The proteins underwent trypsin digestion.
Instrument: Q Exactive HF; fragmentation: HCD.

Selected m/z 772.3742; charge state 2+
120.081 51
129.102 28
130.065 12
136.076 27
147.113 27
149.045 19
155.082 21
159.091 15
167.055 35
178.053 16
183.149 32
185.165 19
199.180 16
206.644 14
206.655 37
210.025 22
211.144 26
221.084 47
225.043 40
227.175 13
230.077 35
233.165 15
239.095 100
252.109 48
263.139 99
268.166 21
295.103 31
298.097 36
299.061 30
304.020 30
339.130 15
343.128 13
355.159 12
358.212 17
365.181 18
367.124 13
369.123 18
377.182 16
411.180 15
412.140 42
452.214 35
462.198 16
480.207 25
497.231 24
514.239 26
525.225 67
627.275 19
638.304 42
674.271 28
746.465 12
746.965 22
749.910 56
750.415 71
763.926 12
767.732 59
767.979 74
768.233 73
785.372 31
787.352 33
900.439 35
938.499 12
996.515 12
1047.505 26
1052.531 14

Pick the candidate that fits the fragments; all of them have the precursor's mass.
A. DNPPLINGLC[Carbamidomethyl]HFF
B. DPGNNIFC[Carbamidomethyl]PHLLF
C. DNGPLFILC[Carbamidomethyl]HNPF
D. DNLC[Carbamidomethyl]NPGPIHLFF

C: DNGPLFILC[Carbamidomethyl]HNPF. Number of matched b and y ions: 1 for A, 0 for B, 9 for C and 1 for D.

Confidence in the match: near certain
Marked peaks:
immonium F	120.08
b2	230.08
y2	263.14
internal GPL	268.17
internal PLF	358.21
b4-NH3	367.12
y3	377.18
internal LC[Carbamidomethyl]H	411.18
internal C[Carbamidomethyl]HN	412.14
b5-NH3	480.21
b5	497.23
y4	514.24
internal LC[Carbamidomethyl]HN	525.23
b6-NH3	627.28
y5	674.27
y6	787.35
y7	900.44
y8	1047.51